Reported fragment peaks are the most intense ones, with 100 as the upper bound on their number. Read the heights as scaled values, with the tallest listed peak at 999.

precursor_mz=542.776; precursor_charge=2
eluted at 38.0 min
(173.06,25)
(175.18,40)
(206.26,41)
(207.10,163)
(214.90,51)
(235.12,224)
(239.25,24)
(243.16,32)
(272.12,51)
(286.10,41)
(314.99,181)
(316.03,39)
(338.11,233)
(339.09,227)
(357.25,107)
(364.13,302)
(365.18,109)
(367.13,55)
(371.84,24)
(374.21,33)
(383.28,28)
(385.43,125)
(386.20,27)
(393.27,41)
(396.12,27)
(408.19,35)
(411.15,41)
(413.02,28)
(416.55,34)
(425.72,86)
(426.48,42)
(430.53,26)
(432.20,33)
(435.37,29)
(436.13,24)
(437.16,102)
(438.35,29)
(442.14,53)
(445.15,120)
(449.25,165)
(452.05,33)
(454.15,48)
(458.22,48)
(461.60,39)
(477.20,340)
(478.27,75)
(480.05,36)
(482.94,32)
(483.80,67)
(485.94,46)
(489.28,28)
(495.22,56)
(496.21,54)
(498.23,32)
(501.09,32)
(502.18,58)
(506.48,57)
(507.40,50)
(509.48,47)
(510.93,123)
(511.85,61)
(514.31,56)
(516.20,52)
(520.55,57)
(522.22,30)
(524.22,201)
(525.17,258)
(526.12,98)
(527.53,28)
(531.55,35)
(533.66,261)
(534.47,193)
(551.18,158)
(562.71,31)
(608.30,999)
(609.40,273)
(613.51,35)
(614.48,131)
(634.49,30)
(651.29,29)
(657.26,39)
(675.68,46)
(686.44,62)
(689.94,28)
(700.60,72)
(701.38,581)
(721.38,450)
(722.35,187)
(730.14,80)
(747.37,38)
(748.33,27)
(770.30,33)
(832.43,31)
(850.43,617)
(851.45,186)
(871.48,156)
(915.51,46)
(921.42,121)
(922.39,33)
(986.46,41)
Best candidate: YAELGNVYR
Conf.: firm
Other contenders: none
Modified residues: none
Intensity explained: 50%
Backbone bonds with an ion: 8 of 8
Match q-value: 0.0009
Order not fixed by the main ion series: none
Peak labels: y(1) at 175.18, y(2) at 338.11, y(3) at 437.16, y(4) at 551.18, y(5) at 608.30, y(6) at 721.38, y(7) at 850.43, y(7)²⁺ at 425.72, y(8) at 921.42, b(2) at 235.12, b(3) at 364.13, b(4) at 477.20, b(7) at 747.37, y(7)-H2O at 832.43, b(5)-H2O at 516.20, a(2) at 207.10, a(4) at 449.25, parent-H2O²⁺ at 533.66, y(3) 13C at 438.35, b(4) 13C at 478.27, y(5) 13C at 609.40, y(6) 13C at 722.35, y(7) 13C at 851.45, y(8) 13C at 922.39

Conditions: The sample analysed here came from Granulicella sp. Conditions of this sample: strain: WH15; genome: CP042596; material: cells (cytosolic protein extract); time: day 4 of growth; medium: PSYL5 medium. The protein sample was treated with trypsin for digestion. MS2 spectra: CID, acquired on LTQ Orbitrap Velos. The fragment scans are low resolution (about ±0.5 m/z).